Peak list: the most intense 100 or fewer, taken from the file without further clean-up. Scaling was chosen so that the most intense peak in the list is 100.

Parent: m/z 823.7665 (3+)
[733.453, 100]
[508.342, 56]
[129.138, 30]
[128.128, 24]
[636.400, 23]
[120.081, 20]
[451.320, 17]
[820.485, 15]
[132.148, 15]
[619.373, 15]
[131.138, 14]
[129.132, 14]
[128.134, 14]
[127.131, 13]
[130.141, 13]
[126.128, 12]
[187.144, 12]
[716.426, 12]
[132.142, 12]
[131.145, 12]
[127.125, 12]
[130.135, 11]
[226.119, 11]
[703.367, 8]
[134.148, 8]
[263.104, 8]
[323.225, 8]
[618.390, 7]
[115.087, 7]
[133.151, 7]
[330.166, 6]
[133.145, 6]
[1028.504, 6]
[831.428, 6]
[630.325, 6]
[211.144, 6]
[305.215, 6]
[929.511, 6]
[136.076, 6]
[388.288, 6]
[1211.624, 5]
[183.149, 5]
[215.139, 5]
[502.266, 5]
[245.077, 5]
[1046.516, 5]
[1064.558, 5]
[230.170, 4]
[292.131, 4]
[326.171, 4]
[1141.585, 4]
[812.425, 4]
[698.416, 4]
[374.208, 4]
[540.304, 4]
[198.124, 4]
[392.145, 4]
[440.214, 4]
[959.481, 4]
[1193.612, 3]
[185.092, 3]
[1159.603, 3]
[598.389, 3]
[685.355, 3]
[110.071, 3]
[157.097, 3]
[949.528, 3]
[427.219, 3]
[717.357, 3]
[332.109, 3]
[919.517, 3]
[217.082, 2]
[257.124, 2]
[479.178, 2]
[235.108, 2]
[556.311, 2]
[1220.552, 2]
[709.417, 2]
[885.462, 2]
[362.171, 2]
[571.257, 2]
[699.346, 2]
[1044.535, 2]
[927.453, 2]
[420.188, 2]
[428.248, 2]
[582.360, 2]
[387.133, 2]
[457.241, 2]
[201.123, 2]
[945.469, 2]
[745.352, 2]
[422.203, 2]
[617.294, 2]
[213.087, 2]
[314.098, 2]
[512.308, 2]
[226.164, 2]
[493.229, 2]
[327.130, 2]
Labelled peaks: y4+ (733.453); y2+ (508.342); reporter ion (129.138); reporter ion (128.128); y3+ (636.400); immonium F (120.081); y1+ (451.320); y5+ (820.485); reporter ion (132.148); y3-NH3+ (619.373); reporter ion (131.138); reporter ion (129.132); reporter ion (128.134); reporter ion (127.131); reporter ion (130.141); reporter ion (126.128); a2+ (187.144); y4-NH3+ (716.426); reporter ion (132.142); reporter ion (131.145); reporter ion (127.125); reporter ion (130.135); internal PQ (226.119); b6+ (703.367); reporter ion (134.148); internal FD (263.104); y3-H2O+ (618.390); reporter ion (133.151); b3+ (330.166); reporter ion (133.145); b9-H2O+ (1028.504); b7+ (831.428); internal PLYQQ (630.325); internal PL (211.144); cleaved tag (305.215); immonium Y (136.076); y8+ (1211.624); internal PL-CO (183.149); b2+ (215.139); internal PLYQ (502.266); internal DE (245.077); b9+ (1046.516); y7+ (1064.558); internal YQ (292.131); internal LDP (326.171); b10-H2O+ (1141.585); internal PLY (374.208); b5+ (540.304); internal PQ-CO (198.124); internal FDE (392.145); b8+ (959.481); y8-H2O+ (1193.612); internal SP (185.092); b10+ (1159.603); b6-H2O+ (685.355); internal SP-CO (157.097); y6+ (949.528); b4+ (427.219); internal PLYQQS (717.357); internal DES (332.109); internal ES (217.082); internal QQ (257.124); internal FDES (479.178); internal FD-CO (235.108); internal VFD (362.171); internal YQQ (420.188); internal QSLV (428.248); internal QQSL (457.241); internal SL (201.123); internal DP (213.087); internal DES-H2O (314.098); a5+ (512.308); y1++ (226.164)
Candidate: TLDPLYQQSLVFDESPQGK[TMTpro] - 99%
Molecular formula: C105[13C]7H174N24[15N]2O36; Calculated mass: 2468.2760 Da; Share of listed intensity explained: 89%; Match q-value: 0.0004; Order not shown by the fragments: T1-L2

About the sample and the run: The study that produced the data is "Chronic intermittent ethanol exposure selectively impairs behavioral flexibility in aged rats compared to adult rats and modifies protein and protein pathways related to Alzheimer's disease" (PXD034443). Species sampled: Rattus norvegicus. Conditions of this sample: material: hippocampus; time: young adult (8 weeks old at start); tmt mix: ethanol gavage and water gavage rats; fraction: 16. Digestion: trypsin. Spectra from Q Exactive HF.